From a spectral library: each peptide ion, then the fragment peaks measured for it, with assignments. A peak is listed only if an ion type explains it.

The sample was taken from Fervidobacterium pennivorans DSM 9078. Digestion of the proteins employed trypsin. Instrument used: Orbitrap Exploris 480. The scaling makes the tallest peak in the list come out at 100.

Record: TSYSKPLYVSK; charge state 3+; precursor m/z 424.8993
129.102, 100 <y1-H2O>
130.086, 33 <y1-NH3>
136.076, 68 <imm Y>
147.113, 82 <y1>
161.092, 24 <a2>
189.087, 10 <b2>
216.134, 18 <y2-H2O>
234.145, 17 <y2>
333.214, 5 <y3>
353.712, 3 <y6 2+>
374.205, 9 <int PLY>
473.277, 6 <int PLYV>
496.270, 5 <y4>
542.808, 4 <y9 2+>
586.327, 9 <y10 2+>
688.404, 3 <y6-H2O>
706.413, 30 <y6>
834.512, 4 <y7>
921.538, 7 <y8>
Est. probability: 99%

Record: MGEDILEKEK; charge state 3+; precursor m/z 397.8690
129.102, 100 <y1-H2O>
130.086, 68 <y1-NH3>
147.113, 75 <y1>
258.146, 6 <y2-H2O>
276.156, 3 <y2>
302.099, 11 <int GED>
387.189, 3 <int EKE>
404.254, 5 <y3>
515.284, 4 <y4-H2O>
530.784, 4 <y9 2+>
533.288, 11 <y4>
646.379, 16 <y5>
874.497, 6 <y7>
Est. probability: 99%

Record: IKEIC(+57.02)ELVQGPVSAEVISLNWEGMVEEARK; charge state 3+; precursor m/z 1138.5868
129.102, 71 <y1-H2O>
147.113, 20 <y1>
242.186, 22 <b2>
259.092, 33 <int EE>
288.120, 19 <int SAE>
371.227, 33 <b3>
387.188, 21 <int VSAE>
617.797, 15 <y10 2+>
632.341, 28 <y5>
731.394, 18 <y6>
773.388, 27 <b6>
774.873, 18 <y13 2+>
827.424, 37 <b15 2+>
831.409, 16 <y14 2+>
862.450, 18 <y7>
872.446, 16 <y15-NH3 2+>
876.952, 15 <b16 2+>
886.467, 36 <b7>
919.460, 82 <y8>
985.531, 57 <b8>
1048.502, 73 <y9>
1113.603, 66 <b9>
1122.565, 31 <y20 2+>
1151.090, 26 <y21 2+>
1170.631, 23 <b10>
1206.600, 18 <y22-NH3 2+>
1207.099, 35 <y22-NH3 2+ isotope>
1215.097, 21 <y22 2+>
1234.584, 67 <y10>
1264.644, 22 <y23 2+>
1331.588, 16 <y11-NH3>
1348.625, 90 <y11>
1366.745, 25 <b12>
1461.704, 15 <y12>
1548.741, 100 <y13>
1661.833, 61 <y14>
1889.953, 18 <y16>
2048.029, 18 <y18>
Est. probability: 99%

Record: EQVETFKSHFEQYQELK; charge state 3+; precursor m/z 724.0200
120.081, 21 <imm F>
129.102, 100 <y1-H2O>
130.086, 26 <y1-NH3>
136.076, 31 <imm Y>
147.113, 47 <y1>
201.123, 8 <int VE-CO>
225.097, 7 <int SH>
229.118, 17 <int VE>
240.098, 79 <b2-H2O>
242.187, 7 <y2-H2O>
258.108, 54 <b2>
260.197, 35 <y2>
276.172, 8 <int FK>
330.166, 8 <int VET>
339.166, 25 <b3-H2O>
371.233, 8 <y3-H2O>
389.239, 9 <y3>
517.301, 8 <y4>
611.295, 7 <y9 2+>
654.815, 9 <y10 2+>
680.363, 15 <y5>
736.840, 7 <b12-H2O 2+>
792.394, 19 <y12 2+>
827.376, 7 <b13 2+>
834.407, 6 <y13-NH3 2+>
842.922, 25 <y13 2+>
843.418, 29 <y13 2+ isotope>
898.438, 15 <y14-H2O 2+>
898.945, 23 <y14-H2O 2+ isotope>
907.441, 27 <y14 2+>
931.458, 7 <b8-H2O>
937.460, 24 <y7>
948.466, 8 <y15-NH3 2+>
956.975, 34 <y15 2+>
1084.532, 29 <y8>
1221.590, 20 <y9>
1308.621, 25 <y10>
Est. probability: 99%

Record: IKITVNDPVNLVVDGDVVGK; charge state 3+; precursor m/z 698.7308
129.102, 100 <y1-H2O>
130.086, 11 <y1-NH3>
147.113, 24 <y1>
169.133, 15 <b3-H2O 2+>
186.123, 10 <y2-H2O>
204.134, 25 <y2>
242.186, 14 <b2>
303.203, 25 <y3>
311.171, 12 <int PVN>
387.150, 21 <int VDGD>
402.273, 10 <y4>
574.321, 24 <y6>
689.345, 40 <y7>
784.454, 34 <b7>
788.414, 89 <y8>
887.486, 39 <y9>
980.583, 14 <b9>
1094.620, 31 <b10>
1114.609, 15 <y11>
1207.700, 12 <b11>
Est. probability: 99%